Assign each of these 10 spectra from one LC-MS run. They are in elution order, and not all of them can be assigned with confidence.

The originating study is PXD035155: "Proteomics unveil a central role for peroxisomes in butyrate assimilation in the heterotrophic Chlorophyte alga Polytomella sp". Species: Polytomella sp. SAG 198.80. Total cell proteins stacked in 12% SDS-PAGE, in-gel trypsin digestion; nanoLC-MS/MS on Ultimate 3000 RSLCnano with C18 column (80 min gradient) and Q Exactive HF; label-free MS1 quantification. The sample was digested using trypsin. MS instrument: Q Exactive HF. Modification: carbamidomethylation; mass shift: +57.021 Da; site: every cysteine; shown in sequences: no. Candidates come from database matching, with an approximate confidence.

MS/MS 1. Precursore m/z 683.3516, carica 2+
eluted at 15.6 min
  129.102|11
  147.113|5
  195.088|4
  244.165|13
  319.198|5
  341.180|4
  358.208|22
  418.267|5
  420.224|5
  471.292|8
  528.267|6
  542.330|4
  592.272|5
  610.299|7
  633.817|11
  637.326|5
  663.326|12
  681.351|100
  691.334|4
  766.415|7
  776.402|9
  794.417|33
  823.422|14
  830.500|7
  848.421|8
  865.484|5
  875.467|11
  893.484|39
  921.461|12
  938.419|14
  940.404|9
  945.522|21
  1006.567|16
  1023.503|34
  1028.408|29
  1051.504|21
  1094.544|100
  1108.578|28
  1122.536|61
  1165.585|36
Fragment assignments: nothing assigned
Call: unknown

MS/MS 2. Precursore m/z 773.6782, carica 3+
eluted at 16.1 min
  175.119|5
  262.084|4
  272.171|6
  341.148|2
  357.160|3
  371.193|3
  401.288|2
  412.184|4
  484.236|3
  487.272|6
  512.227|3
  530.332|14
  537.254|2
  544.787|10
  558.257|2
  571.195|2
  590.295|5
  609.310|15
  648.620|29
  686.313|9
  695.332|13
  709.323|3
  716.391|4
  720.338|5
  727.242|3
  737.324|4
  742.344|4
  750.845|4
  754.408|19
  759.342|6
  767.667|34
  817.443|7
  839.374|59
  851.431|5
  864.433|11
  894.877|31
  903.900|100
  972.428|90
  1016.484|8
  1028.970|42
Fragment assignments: y1 175.119 | b2 262.084 | b3-H2O 357.160 | y3 401.288 | a4 484.236 | y8++ 487.272 | b4 512.227 | y4 530.332 | y9++ 544.787 | y10++ 609.310 | y16+++ 648.620 | y17+++ 686.313 | y12++ 695.332 | y6 716.391 | y13-NH3++ 750.845 | precursor-NH3+++ 767.667 | y7 817.443 | y14++ 839.374 | y15++ 903.900 | y16++ 972.428 | y17++ 1028.970
Call: CTLHECQGDEDRTADELLR isolated at M+1
Match probability: 99%
Share of listed intensity explained: 78%
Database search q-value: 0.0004

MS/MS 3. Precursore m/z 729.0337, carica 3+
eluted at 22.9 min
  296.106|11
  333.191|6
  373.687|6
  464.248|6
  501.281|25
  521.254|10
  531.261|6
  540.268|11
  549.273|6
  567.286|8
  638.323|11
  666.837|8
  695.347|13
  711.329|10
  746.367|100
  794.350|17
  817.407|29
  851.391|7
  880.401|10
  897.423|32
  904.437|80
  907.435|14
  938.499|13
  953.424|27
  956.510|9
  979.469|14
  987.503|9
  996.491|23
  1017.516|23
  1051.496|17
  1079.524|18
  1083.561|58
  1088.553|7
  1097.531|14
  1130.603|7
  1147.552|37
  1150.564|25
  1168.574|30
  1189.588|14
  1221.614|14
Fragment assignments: y7++ 373.687 | y5 521.254 | b11-H2O++ 540.268 | b11++ 549.273 | b6 567.286 | b7 638.323 | b8 695.347 | y7 746.367 | y8 817.407 | b9 897.423 | y9 904.437 | b10 996.491 | y10 1017.516 | b11-H2O 1079.524 | y11 1088.553 | b11 1097.531 | b12-H2O 1150.564 | b12 1168.574 | y12 1189.588
Call: ATLSGHAGW[Oxidation]VTAISAPQDATSK
Match probability: 75%

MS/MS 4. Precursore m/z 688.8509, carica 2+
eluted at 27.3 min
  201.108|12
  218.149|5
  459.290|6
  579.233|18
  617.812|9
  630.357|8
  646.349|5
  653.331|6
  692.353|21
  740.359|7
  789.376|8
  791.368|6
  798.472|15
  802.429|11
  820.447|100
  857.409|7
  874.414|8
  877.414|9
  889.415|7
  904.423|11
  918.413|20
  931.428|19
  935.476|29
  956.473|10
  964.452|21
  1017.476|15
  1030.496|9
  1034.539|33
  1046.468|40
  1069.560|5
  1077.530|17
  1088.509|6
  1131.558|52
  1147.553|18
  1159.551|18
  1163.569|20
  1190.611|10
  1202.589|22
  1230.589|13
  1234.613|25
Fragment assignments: y2 218.149 | y5 459.290 | b6 579.233 | y12++ 617.812 | y13++ 653.331 | b8 789.376 | y8 798.472 | b9 918.413 | y9 935.476 | y10 1034.539 | b11 1046.468 | a12 1131.558 | b12 1159.551 | y11 1163.569 | a13 1202.589 | b13 1230.589 | y12 1234.613
Call: AAAEVDPLEAGLAK with a sodium ion in place of a proton (+21.982 Da) (unlocalised)
Match probability: 90%

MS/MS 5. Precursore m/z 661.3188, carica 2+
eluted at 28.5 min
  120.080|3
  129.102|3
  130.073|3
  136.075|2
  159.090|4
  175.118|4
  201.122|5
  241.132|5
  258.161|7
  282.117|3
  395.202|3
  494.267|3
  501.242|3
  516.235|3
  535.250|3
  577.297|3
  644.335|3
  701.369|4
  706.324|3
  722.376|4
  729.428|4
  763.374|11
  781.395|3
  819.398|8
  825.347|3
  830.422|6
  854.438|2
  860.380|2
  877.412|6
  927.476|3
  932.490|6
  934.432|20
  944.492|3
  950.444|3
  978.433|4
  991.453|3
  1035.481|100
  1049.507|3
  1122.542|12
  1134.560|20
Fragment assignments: imm(Y) 136.075 | imm(W) 159.090 | y1 175.118 | int(VT) 201.122 | a2 258.161 | y3 501.242 | y5 763.374 | y6-NH3 860.380 | y6 877.412 | y7 934.432 | y8 1035.481 | y9 1134.560
Call: WVTGNYVYYR isolated at M+1
Match probability: 99%
Share of listed intensity explained: 63%
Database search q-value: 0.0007

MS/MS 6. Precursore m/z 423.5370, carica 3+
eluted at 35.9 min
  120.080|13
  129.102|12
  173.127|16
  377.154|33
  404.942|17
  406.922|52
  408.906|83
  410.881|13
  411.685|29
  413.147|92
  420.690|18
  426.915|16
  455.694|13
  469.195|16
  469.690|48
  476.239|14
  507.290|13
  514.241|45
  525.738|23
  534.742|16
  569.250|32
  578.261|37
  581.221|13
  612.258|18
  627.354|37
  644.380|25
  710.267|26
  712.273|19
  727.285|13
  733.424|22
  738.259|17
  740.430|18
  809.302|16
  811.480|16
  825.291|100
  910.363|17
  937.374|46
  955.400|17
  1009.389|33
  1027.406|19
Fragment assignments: y1-H2O 129.102 | a2 173.127 | y8-H2O++ 411.685 | y8++ 420.690 | y9-H2O++ 469.195 | y9-NH3++ 469.690 | y10-H2O++ 525.738 | y10++ 534.742 | y11-H2O++ 569.250 | y11++ 578.261 | y5-H2O 581.221 | y9 955.400
Call: LSLDAAVDDIAK and a calcium ion in place of two protons (+37.947 Da), position not fixed by the fragments
Match probability: 40%

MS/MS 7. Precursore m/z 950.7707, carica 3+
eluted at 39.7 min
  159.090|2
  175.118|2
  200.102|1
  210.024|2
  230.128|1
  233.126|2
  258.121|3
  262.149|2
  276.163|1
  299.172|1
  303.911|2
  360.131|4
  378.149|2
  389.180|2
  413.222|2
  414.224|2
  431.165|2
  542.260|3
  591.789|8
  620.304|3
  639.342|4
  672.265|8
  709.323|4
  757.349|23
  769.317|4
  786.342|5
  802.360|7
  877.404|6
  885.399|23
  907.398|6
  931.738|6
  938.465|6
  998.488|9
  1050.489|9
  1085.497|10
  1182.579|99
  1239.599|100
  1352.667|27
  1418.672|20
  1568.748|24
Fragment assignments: imm(W) 159.090 | y1 175.118 | int(QA) 200.102 | a2 230.128 | b2 258.121 | y2 276.163 | int(ACQ) 360.131 | y3 413.222 | int(AACQ) 431.165 | y4 542.260 | y10++ 591.789 | y11++ 620.304 | y6 757.349 | y7 885.399 | y8 998.488 | y10 1182.579 | y11 1239.599 | y12 1352.667 | y14 1568.748
Call: WAACQALGQM[Oxidation]FTDLGPSLQSQEHTR isolated at M+2
Match probability: 55%
Other contenders: WAACQ[Deamidated]ALGQM[Oxidation]FTDLGPSLQSQEHTR isolated at M+1 (25%); WAACQALGQ[Deamidated]M[Oxidation]FTDLGPSLQSQEHTR isolated at M+1 (10%)
The 1 Da shift has two readings: isotope or deamidation.

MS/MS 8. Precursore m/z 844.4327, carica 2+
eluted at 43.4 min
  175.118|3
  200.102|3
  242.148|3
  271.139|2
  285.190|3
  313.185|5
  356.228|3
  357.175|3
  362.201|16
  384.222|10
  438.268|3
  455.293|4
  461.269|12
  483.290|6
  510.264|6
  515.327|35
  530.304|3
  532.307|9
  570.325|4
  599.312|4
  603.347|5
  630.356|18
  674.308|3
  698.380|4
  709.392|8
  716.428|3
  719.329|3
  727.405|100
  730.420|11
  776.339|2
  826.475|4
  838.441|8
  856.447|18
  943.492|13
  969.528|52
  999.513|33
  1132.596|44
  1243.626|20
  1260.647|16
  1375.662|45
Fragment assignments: y1 175.118 | b3 200.102 | int(AGL) 242.148 | a4 285.190 | b4 313.185 | int(LDQ) 357.175 | y5 515.327 | y6 630.356 | b7 719.329 | y7 727.405 | y8-H2O 838.441 | y8 856.447 | y9 969.528 | y10 1132.596 | y11-NH3 1243.626 | y11 1260.647 | y12 1375.662
Call: AAGLDQYLEPN[Deamidated]GLGLR
Match probability: 99%
Share of listed intensity explained: 69%
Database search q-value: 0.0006

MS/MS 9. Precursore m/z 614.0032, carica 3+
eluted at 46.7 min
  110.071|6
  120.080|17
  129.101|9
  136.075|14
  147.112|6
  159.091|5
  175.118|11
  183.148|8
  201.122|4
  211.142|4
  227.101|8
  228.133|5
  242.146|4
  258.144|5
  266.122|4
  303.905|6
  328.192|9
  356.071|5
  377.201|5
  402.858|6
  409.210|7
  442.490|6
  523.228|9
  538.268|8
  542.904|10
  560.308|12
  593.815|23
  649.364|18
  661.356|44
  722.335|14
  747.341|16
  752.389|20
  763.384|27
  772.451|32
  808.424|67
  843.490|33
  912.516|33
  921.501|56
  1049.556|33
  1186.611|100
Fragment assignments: imm(H) 110.071 | imm(F) 120.080 | y1 175.118 | a2 183.148 | int(IS) 201.122 | b2 211.142 | int(PE) 227.101 | int(QL) 242.146 | int(HQ) 266.122 | y5 560.308 | y10++ 593.815 | y6 661.356 | y7 808.424 | y8 921.501 | y9 1049.556 | y10 1186.611
Call: IPEISIHQLFTGIQSR isolated at M+1
Match probability: 99%
Share of listed intensity explained: 57%
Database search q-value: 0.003

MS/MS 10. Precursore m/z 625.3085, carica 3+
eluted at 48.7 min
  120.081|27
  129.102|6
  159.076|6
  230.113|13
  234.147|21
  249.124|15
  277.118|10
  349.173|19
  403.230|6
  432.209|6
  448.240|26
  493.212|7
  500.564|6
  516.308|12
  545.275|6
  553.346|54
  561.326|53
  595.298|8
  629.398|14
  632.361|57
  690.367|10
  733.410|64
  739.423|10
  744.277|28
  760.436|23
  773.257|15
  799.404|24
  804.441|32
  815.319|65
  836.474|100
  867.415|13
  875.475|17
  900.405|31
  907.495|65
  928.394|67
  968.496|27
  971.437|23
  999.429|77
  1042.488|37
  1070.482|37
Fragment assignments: imm(F) 120.081 | y1-H2O 129.102 | y2 234.147 | a2 249.124 | b2 277.118 | y3 349.173 | y4 448.240 | y5 561.326 | y6 632.361 | y7 733.410 | b6 744.277 | y16++ 799.404 | y8 804.441 | b7 815.319 | y9 875.475 | a8 900.405 | b8 928.394 | a9 971.437 | b9 999.429 | b10 1070.482
Call: FENTTEALAAATALVDSK + a sodium ion in place of a proton (+21.982 Da) (site open)
Match probability: 90%